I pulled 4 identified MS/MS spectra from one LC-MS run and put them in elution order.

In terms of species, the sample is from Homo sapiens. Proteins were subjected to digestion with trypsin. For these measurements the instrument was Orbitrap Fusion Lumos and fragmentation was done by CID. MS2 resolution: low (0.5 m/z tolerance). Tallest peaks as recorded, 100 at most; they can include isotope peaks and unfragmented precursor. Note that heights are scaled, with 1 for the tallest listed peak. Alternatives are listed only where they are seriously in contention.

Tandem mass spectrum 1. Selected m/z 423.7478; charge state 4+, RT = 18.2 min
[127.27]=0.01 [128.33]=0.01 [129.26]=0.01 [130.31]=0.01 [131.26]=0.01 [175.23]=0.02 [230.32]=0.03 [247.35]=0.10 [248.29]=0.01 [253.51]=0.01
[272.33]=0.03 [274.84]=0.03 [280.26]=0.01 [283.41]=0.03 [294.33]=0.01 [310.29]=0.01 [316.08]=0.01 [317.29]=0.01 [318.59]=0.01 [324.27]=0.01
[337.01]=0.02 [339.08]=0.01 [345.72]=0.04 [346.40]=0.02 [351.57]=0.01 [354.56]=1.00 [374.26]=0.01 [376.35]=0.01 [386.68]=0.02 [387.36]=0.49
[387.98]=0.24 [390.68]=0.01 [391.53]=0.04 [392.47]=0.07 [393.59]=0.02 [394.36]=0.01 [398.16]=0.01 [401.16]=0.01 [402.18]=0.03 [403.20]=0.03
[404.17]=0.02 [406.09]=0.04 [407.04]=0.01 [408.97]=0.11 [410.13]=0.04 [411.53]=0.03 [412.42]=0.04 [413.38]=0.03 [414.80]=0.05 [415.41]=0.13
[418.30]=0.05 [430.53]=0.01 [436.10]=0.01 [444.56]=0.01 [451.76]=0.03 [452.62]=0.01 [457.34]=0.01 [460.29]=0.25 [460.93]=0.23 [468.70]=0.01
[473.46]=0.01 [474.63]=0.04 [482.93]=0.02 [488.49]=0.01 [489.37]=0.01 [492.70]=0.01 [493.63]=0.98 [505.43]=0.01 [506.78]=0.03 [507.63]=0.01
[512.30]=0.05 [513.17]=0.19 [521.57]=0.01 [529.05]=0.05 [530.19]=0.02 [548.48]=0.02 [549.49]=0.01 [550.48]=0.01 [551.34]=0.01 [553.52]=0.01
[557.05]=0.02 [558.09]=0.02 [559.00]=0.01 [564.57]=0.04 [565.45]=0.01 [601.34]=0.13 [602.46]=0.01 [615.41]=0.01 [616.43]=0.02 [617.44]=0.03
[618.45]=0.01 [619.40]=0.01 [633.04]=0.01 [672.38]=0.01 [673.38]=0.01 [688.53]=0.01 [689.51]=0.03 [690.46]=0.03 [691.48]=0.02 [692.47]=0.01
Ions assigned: 272.33 is y2 | 354.56 is y6^2+ | 387.36 is b3^2+ | 460.29 is y8^2+ | 493.63 is b5^2+ | 529.05 is b6^2+ | 564.57 is b7^2+
Plausible peptides: {"(tmt)-K(tmt)ADPDAAHRPR": "99%"}
Monoisotopic mass: 1690.9633 Da; Protein match: RNA demethylase ALKBH5 (ALKBH5, Q6P6C2)

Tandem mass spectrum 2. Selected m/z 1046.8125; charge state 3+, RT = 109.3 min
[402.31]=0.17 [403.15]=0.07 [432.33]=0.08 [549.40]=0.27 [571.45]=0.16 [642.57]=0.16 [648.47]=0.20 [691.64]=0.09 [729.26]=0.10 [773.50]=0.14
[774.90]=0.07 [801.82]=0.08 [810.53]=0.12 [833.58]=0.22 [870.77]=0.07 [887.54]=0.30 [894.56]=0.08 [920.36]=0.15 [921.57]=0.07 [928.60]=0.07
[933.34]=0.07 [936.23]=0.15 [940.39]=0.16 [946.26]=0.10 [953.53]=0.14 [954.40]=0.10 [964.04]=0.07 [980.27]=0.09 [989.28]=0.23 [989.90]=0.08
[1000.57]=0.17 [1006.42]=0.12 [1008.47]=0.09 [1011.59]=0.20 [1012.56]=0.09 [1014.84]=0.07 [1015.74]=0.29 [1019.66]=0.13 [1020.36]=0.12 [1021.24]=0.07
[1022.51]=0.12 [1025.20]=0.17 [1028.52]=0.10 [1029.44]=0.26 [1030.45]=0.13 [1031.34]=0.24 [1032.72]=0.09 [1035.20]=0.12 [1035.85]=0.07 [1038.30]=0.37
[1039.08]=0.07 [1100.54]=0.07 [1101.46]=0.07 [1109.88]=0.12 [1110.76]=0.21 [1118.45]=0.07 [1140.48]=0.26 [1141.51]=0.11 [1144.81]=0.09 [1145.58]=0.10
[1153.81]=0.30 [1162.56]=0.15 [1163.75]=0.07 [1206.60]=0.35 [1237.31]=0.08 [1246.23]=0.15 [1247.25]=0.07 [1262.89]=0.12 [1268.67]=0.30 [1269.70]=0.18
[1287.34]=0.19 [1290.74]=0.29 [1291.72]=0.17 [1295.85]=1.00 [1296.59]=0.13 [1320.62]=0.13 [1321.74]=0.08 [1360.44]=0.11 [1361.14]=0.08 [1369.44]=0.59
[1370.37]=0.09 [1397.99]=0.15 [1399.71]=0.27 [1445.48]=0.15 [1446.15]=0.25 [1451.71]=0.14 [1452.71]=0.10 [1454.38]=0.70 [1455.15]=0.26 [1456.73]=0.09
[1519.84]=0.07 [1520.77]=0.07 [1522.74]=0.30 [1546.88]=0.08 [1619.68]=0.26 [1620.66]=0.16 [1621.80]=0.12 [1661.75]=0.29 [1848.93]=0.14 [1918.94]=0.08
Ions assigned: 402.31 is y4 | 549.40 is y5 | 648.47 is y6 | 833.58 is y8 | 870.77 is y17^2+ | 936.23 is y18^2+ | 940.39 is b6 | 953.53 is b15^2+ | 989.28 is b16^2+ | 1140.48 is b8 | 1141.51 is b8 M+1 | 1153.81 is b19^2+ | 1162.56 is y11 | 1163.75 is y11 M+1 | 1237.31 is b21-H2O^2+ | 1246.23 is b21^2+ | 1268.67 is b9 | 1269.70 is b9 M+1 | 1290.74 is y13 | 1291.72 is y13 M+1 | 1295.85 is b22^2+ | 1369.44 is b23^2+ | 1397.99 is b24^2+ | 1399.71 is b10 | 1454.38 is b25^2+ | 1456.73 is b11 | 1519.84 is y15 | 1520.77 is y15 M+1 | 1619.68 is b12 | 1620.66 is b12 M+1 | 1848.93 is b14
Plausible peptides: {"(tmt)-C(cam)DNSSM(ox)SLQMGYTQGANQSGQVFGLGR": "95%"}
Monoisotopic mass: 3137.4168 Da; Protein match: Calponin-2 (CNN2, Q99439)

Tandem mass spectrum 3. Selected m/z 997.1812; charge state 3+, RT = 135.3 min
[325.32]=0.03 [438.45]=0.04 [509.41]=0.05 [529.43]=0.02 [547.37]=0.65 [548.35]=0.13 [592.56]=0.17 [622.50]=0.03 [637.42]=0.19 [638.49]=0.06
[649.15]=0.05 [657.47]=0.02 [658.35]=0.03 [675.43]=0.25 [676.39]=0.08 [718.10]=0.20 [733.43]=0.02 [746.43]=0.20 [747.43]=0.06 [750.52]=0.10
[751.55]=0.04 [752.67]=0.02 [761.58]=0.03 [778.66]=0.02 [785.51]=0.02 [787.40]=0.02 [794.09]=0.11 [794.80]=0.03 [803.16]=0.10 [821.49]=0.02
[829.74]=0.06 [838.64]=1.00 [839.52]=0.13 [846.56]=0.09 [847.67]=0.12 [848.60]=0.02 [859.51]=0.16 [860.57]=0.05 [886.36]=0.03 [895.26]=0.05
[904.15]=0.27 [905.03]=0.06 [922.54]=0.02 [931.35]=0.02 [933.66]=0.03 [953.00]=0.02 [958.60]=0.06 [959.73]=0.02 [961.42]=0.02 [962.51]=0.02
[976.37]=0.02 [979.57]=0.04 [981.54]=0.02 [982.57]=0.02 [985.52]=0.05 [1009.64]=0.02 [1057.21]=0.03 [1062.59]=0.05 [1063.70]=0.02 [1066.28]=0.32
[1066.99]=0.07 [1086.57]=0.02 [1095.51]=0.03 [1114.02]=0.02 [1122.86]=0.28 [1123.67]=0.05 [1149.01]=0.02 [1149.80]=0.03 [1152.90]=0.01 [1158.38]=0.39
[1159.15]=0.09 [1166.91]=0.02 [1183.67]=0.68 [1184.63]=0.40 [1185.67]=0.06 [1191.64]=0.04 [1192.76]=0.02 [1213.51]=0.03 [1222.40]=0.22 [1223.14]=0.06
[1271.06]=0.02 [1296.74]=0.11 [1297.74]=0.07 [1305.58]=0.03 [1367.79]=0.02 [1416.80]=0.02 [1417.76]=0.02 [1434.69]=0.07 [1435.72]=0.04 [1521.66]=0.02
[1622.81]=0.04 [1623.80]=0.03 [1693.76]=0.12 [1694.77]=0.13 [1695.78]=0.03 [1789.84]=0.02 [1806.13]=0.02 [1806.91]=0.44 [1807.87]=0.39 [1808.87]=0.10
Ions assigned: 547.37 is y5 | 548.35 is y5 M+1 | 592.56 is y11^2+ | 658.35 is y6-NH3 | 675.43 is y6 | 676.39 is y6 M+1 | 718.10 is b10^2+ | 733.43 is b4 | 746.43 is y7 | 747.43 is y7 M+1 | 803.16 is b12-H2O^2+ | 838.64 is b13-H2O^2+ | 846.56 is b5 | 847.67 is b13^2+ | 859.51 is y8 | 860.57 is y8 M+1 | 904.15 is b14^2+ | 933.66 is b6 | 958.60 is y9 | 959.73 is y9 M+1 | 1057.21 is b17-H2O^2+ | 1062.59 is b7 | 1063.70 is b7 M+1 | 1066.28 is b17^2+ | 1122.86 is b18^2+ | 1158.38 is b19^2+ | 1183.67 is y11 | 1184.63 is y11 M+1 | 1191.64 is b8 | 1192.76 is b8 M+1 | 1222.40 is b20^2+ | 1296.74 is y12 | 1297.74 is y12 M+1 | 1367.79 is y13 | 1417.76 is b10-NH3 | 1434.69 is b10 | 1435.72 is b10 M+1 | 1521.66 is b11 | 1622.81 is b12 | 1623.80 is b12 M+1 | 1693.76 is b13 | 1694.77 is b13 M+1 | 1806.91 is b14 | 1807.87 is b14 M+1
Plausible peptides: {"(tmt)-FQDLLSEENESTALPQVLAQPSTSR": "99%"}
Monoisotopic mass: 2988.5243 Da; Protein match: Serine/threonine-protein kinase Chk2 (CHEK2, O96017)

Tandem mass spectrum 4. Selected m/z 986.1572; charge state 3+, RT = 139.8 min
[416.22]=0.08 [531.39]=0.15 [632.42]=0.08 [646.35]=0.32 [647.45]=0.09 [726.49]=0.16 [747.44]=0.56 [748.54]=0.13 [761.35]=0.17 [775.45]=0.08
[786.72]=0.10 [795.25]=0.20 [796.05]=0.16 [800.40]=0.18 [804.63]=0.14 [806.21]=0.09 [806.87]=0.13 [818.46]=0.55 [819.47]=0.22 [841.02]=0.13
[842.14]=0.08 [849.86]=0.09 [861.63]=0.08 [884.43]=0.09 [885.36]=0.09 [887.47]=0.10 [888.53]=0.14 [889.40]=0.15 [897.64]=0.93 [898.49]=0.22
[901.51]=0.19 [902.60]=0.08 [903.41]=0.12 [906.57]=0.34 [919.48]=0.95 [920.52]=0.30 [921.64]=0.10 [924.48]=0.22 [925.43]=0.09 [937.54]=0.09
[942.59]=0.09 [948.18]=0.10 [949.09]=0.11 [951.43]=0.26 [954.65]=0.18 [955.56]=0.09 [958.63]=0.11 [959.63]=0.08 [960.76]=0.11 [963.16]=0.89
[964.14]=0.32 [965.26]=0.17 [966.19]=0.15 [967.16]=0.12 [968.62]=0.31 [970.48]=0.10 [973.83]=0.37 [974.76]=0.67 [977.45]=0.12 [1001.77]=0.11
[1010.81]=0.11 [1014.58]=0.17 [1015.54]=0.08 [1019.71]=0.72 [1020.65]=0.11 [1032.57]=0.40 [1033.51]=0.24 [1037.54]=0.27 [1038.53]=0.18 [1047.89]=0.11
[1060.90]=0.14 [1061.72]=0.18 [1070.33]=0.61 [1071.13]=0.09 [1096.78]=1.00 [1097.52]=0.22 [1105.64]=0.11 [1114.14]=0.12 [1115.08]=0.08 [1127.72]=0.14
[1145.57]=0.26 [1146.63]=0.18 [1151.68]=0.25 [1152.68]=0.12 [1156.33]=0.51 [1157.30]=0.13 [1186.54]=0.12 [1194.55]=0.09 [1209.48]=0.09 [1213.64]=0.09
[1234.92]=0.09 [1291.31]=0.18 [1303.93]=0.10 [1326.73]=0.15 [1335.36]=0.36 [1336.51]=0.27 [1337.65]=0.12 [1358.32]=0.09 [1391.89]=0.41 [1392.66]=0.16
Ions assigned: 416.22 is y4 | 531.39 is y5 | 632.42 is b4 | 646.35 is y6 | 647.45 is y6 M+1 | 747.44 is y7 | 748.54 is y7 M+1 | 761.35 is b5 | 800.40 is y8-H2O | 818.46 is y8 | 819.47 is y8 M+1 | 849.86 is b13^2+ | 897.64 is b14-H2O^2+ | 901.51 is y9-H2O | 902.60 is y9-H2O M+1 | 903.41 is y17^2+ | 906.57 is b14^2+ | 919.48 is y9 | 920.52 is y9 M+1 | 924.48 is b6 | 925.43 is b6 M+1 | 960.76 is y18^2+ | 963.16 is b15^2+ | 1014.58 is y10-H2O | 1019.71 is b16^2+ | 1032.57 is y10 | 1033.51 is y10 M+1 | 1037.54 is b7 | 1038.53 is b7 M+1 | 1070.33 is b17^2+ | 1096.78 is b18-H2O^2+ | 1105.64 is b18^2+ | 1145.57 is y11 | 1146.63 is y11 M+1 | 1151.68 is b8 | 1152.68 is b8 M+1 | 1156.33 is b19^2+ | 1213.64 is b20^2+ | 1335.36 is b23^2+ | 1391.89 is b24^2+
Plausible peptides: {"(tmt)-VTAMEYLNGQDC(cam)SLLLTATDDGAIR": "99%"}
Monoisotopic mass: 2955.4521 Da; Protein match: Regulatory-associated protein of mTOR (RPTOR, Q8N122)